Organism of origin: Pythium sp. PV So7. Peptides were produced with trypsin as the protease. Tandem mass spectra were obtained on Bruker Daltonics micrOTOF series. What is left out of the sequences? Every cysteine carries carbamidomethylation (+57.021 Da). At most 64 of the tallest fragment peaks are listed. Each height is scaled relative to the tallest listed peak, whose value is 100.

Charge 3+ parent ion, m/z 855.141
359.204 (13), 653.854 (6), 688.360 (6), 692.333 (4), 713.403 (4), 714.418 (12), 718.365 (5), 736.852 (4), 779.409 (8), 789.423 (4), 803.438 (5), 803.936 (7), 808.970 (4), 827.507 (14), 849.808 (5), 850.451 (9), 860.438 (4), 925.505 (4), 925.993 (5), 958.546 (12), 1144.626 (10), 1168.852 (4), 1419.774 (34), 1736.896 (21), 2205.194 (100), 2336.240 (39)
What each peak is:
y6 714.418
y7 +L 827.507
y8 +M 958.546
y9 +W 1144.626
y12 2+ +PAI 713.403
y20 2205.194
y21 +M 2336.240
b3 +VKM 359.204
b13 2+ 653.854
b14 +I 1419.774
b15 2+ +W 803.438
b16 +M 1736.896
b16-NH3 2+ 860.438
b15 2+ M+1 803.936
Putative peptide: VKMPAGSKPNQPAIWMLNAQILR
Probability correct: 90%
Molecular formula: C115H191N33O29S2
Matched intensity: 82%
Backbone bonds with an ion: 8 of 22